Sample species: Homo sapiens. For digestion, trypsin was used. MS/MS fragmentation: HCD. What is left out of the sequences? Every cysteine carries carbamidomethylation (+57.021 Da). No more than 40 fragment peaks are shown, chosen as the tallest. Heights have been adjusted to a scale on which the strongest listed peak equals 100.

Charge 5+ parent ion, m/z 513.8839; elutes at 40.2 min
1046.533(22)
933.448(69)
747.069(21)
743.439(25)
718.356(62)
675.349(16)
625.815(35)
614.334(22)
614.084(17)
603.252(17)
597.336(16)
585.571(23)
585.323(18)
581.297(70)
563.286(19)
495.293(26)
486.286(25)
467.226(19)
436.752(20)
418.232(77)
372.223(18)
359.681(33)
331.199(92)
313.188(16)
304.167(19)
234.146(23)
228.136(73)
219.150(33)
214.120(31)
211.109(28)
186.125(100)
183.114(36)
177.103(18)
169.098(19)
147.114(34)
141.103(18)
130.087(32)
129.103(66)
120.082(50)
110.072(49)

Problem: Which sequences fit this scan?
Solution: INVAAKRGMKFVGFISQHYSPSK (confident)

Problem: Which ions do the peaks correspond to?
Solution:
  110.072 imm(H)
  120.082 imm(F)
  129.103 y1-H2O+
  130.087 y1-NH3+
  147.114 y1+
  186.125 internal-NV-CO
  211.109 b2-NH3+
  214.120 internal-NV
  228.136 b2+
  234.146 y2+
  304.167 internal-FVG
  313.188 y3-H2O+
  331.199 y3+
  359.681 y6++
  418.232 y4+
  467.226 y8++
  563.286 y5-H2O+
  581.297 y5+
  625.815 y11++
  675.349 y12++
  718.356 y6+
  747.069 y20+++
  933.448 y8+
  1046.533 y9+

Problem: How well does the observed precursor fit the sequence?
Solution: With a calculated m/z of 513.8810, the error comes to +5.7 ppm.

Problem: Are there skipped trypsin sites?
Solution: Missed after K6, R7 and K10; count 3.

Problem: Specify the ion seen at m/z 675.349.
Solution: m/z 675.349 is assigned as y12++, that is, the last 12 residues (VGFISQHYSPSK), charge 2+.